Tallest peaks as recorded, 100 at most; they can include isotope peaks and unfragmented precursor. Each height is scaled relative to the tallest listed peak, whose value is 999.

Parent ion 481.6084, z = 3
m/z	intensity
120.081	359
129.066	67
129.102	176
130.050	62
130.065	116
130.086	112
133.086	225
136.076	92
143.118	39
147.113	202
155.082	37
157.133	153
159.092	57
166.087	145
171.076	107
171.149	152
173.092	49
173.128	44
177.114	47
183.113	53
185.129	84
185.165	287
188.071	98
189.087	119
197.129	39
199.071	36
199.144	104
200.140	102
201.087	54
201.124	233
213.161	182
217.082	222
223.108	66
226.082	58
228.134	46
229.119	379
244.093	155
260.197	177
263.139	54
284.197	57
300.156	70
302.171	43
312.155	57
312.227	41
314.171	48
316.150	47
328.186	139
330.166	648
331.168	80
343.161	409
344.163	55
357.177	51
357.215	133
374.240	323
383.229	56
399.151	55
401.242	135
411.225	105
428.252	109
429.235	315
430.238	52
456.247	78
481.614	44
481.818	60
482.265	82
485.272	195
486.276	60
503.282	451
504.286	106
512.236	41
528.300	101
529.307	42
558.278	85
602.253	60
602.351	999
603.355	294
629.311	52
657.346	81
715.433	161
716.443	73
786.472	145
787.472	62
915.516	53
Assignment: TDLVVEAIVENLK - 0.99
Mods: none
Formula: C64H111N15O22
Bonds covered: 11 of 12
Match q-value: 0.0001
Protein match: Hydroxyacyl-coenzyme A dehydrogenase, mitochondrial (Hadh, Q61425)
Protein positions: 113-125
Observed mass: 1441.803 Da
Specificity: one end was not made by the enzyme
Ions assigned: 602.351 (y5) | 330.166 (b3) | 503.282 (y4) | 343.161 (int VEN) | 229.119 (int DL) | 374.240 (y3) | 429.235 (b4) | 603.355 (y5 M+1) | 185.165 (int LV-CO) | 201.124 (int DL-CO) | 217.082 (b2) | 147.113 (y1) | 485.272 (y4-H2O) | 213.161 (int LV) | 260.197 (y2) | 129.102 (y1-H2O) | 715.433 (y6) | 244.093 (int EN) | 157.133 (int AI-CO) | 171.149 (int VV-CO) | 786.472 (y7) | 328.186 (int DLV) | 401.242 (a4) | 357.215 (y3-NH3) | 189.087 (a2) | 130.086 (y1-NH3) | 504.286 (y4 M+1) | 411.225 (b4-H2O) | 199.144 (int VV) | 200.140 (int NL-CO) | 528.300 (b5) | 185.129 (int AI) | 657.346 (b6) | 331.168 (b3 M+1) | 456.247 (int IVEN) | 300.156 (int VEA) | 787.472 (y7 M+1) | 486.276 (y4-H2O M+1) | 226.082 (int EN-H2O) | 312.155 (b3-H2O) | 284.197 (int AIV) | 344.163 (int VEN M+1) | 201.087 (int EA) | 915.516 (y8) | 430.238 (b4 M+1) | 357.177 (int ENL) | 173.092 (int EA-CO) | 314.171 (int EAI) | 228.134 (int NL) | 302.171 (a3) | 529.307 (b5 M+1) | 312.227 (int LVV) | 199.071 (b2-H2O)

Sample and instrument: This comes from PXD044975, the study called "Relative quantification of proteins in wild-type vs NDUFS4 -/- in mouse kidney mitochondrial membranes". Organism(s): Mus musculus. The study examines how loss of complex I subunit NDUFS4, in a mouse model of Leigh syndrome, affects complex I structure, assembly and function. This dataset gives label-free relative quantification of proteins in kidney mitochondrial membranes from wild-type and ndufs4 knockout littermates, with repeated injections of one sample per genotype. Conditions of this sample: material: kidney mitochondrial membranes; genotype: Ndufs4 knockout (-/-); health: Leigh syndrome model; time: age 4-5 weeks. Digestion of the proteins employed trypsin. Mass spectrometer: Q Exactive HF. Fragmentation method: HCD.